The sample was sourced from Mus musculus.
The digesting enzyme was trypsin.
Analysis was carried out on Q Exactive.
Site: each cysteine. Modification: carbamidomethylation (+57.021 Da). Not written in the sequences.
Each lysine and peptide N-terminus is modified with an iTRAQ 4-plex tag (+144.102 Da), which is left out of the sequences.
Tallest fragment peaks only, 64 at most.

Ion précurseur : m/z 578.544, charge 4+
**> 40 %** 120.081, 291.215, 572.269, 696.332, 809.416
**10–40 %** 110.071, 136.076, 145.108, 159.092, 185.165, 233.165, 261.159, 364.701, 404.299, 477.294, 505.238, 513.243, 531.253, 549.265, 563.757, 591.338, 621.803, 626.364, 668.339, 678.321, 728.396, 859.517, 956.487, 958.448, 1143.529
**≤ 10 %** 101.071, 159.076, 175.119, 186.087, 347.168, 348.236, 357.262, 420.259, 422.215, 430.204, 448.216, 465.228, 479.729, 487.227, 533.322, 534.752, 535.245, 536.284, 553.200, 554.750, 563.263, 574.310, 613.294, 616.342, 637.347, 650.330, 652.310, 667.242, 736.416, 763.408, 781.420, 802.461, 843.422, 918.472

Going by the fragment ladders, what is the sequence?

Neutral mass 2310.147 Da (precursor m/z 578.544, 4+).

y fragments, read from the C-terminus, starting with one water and one proton (19.018):
y1 291.215: +272.197 = K(+144.10)
y2 477.294: +186.079 = W
y3 591.338: +114.044 = N
y4 728.396: +137.058 = H
y5 843.422: +115.026 = D
y6 958.448: +115.026 = D
y8 1143.529: +185.081 = a gap, perhaps A + N, or G + Q
Mass difference, last y ion to MH+: 1167.63 = a gap of unknown composition

b fragments, read from the N-terminus, starting with one proton (1.007):
b2 347.168: +346.161 = a gap, perhaps A + M, or D + S, after taking off the terminal +144.10
b3 448.216: +101.048 = T
b4 549.265: +101.049 = T
b5 696.332: +147.067 = F
b6 809.416: +113.084 = L/I
b7 956.487: +147.071 = F

From b 956.487, y 1143.529 and the neutral mass: 212.15 = a gap, perhaps L/I + V

What the steps support is <346.161>TTFLF<212.15><185.081>DDHNWK; they leave the rest open. Each L may be isoleucine.

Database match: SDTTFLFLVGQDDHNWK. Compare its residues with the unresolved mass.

[iTRAQ4plex]-SD weighs 346.161, for the gap of 346.161.
LV weighs 212.152, for the gap of 212.15.
GQ weighs 185.080, for the gap of 185.081.
Total: 2310.152 Da calculated, 2310.147 Da from the precursor.

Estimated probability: 99%
What each peak is:
291.215	y1
477.294	y2
591.338	y3
728.396	y4
364.701	y4²⁺
843.422	y5
422.215	y5²⁺
958.448	y6
479.729	y6²⁺
1143.529	y8
572.269	y8²⁺
621.803	y9²⁺
347.168	b2
448.216	b3
549.265	b4
696.332	b5
809.416	b6
956.487	b7
574.310	y3-NH3
534.752	y7-H2O²⁺
535.245	y7-NH3²⁺
563.263	y8-H2O²⁺
563.757	y8-NH3²⁺
613.294	y9-NH3²⁺
430.204	b3-H2O
531.253	b4-H2O
678.321	b5-H2O
668.339	a5
781.420	a6
186.087	int(GQ)
233.165	int(FL-CO)
261.159	int(FL)
101.071	Imm-Q
110.071	Imm-H
120.081	Imm-F
159.092	Imm-W
145.108	cleaved tag